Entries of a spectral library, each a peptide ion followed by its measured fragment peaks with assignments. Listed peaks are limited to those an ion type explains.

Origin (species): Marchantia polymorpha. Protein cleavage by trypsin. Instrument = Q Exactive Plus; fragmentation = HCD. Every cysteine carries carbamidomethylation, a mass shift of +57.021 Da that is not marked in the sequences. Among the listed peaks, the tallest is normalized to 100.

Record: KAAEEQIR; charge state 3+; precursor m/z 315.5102
101.071 13 Imm-Q
101.107 7 a1
102.055 56 Imm-E
112.087 7 Imm-R-NH3
115.087 9 AA-CO internal
143.081 6 AA internal
158.093 16 y1-NH3
175.119 100 y1
182.128 11 b2-H2O
183.113 5 b2-NH3
200.138 10 b2
243.180 5 a3
253.166 15 b3-H2O
254.149 7 b3-NH3
271.176 34 b3
288.202 56 y2
382.208 13 b4-H2O
399.235 44 y3-NH3
400.221 14 b4
416.259 28 y3
528.276 7 y4-NH3
529.263 5 b5
545.303 7 y4
Reliability: secure, 99%

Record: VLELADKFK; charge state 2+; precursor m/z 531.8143
102.055 8 Imm-E
120.081 20 Imm-F
129.102 35 y1-H2O
130.086 12 y1-NH3
147.112 15 y1
185.164 100 a2
213.159 53 b2
215.138 15 LE-CO internal
243.133 15 LE internal
244.129 7 DK internal
276.170 2 y2-H2O
294.179 8 y2
315.166 4 ADK internal
342.202 15 b3
361.214 3 y6(2+)
416.730 15 y7-H2O(2+)
422.275 14 y3
425.733 5 y7(2+)
428.247 3 LADK internal
429.197 3 ELAD internal
482.277 21 y8(2+)
537.302 8 y4
608.337 25 y5
721.422 36 y6
832.451 17 y7-H2O
850.464 70 y7
963.549 14 y8
Reliability: secure, 99%

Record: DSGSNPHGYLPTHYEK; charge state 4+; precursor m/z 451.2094
102.055 21 Imm-E
110.071 65 Imm-H
129.102 37 y1-H2O
130.086 21 y1-NH3
136.075 30 Imm-Y
147.112 31 y1
175.071 100 a2
185.055 14 b2-H2O
203.066 30 b2
242.076 9 b3-H2O
288.641 9 y4(2+)
387.692 31 y6(2+)
439.217 19 y3
447.892 14 y11(3+)
514.914 10 y13(3+)
533.922 13 y14(3+)
554.275 9 y9(2+)
576.274 17 y4
622.804 27 y10(2+)
662.326 11 y11-H2O(2+)
671.332 17 y11(2+)
677.324 15 y5
774.376 58 y6
1107.547 13 y9
Reliability: secure, 99%

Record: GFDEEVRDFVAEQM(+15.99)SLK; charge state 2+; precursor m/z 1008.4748
101.071 5 Imm-Q
120.081 10 Imm-F
129.102 13 y1-H2O
130.086 6 y1-NH3
147.112 14 y1
260.197 6 y2
347.228 6 y3
494.266 3 y4
622.320 3 y5
719.864 5 y12(2+)
816.913 4 y14-CH4SO(2+)
833.375 3 b7
835.367 3 b14(2+)
848.916 10 y14(2+)
906.421 3 y15(2+)
948.404 7 b8
976.470 100 precursor-CH4SO(2+)
999.466 8 precursor-H2O(2+)
999.972 13 precursor-NH3(2+)
1166.553 3 y10-NH3
1194.540 11 b10
1265.574 7 b11
1394.625 10 b12
1522.680 5 b13
Reliability: secure, 99%

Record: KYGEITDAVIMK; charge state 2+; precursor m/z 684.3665
101.107 6 a1
104.053 7 Imm-M
129.102 100 y1-H2O
130.086 14 y1-NH3
136.076 30 Imm-Y
143.117 6 AV-CO internal
147.113 30 y1
171.113 4 AV internal
260.142 4 y2-H2O
278.152 29 y2
292.164 6 b2
391.238 8 y3
478.226 5 b4
561.343 10 y5
675.342 6 b6-NH3
675.851 9 precursor-NH3(2+)
777.412 10 y7
807.382 10 b7
878.417 14 b8
890.494 6 y8
977.488 32 b9
1019.542 5 y9
1076.563 27 y10
1090.569 13 b10
1221.593 4 b11
1239.633 20 y11
Reliability: secure, 99%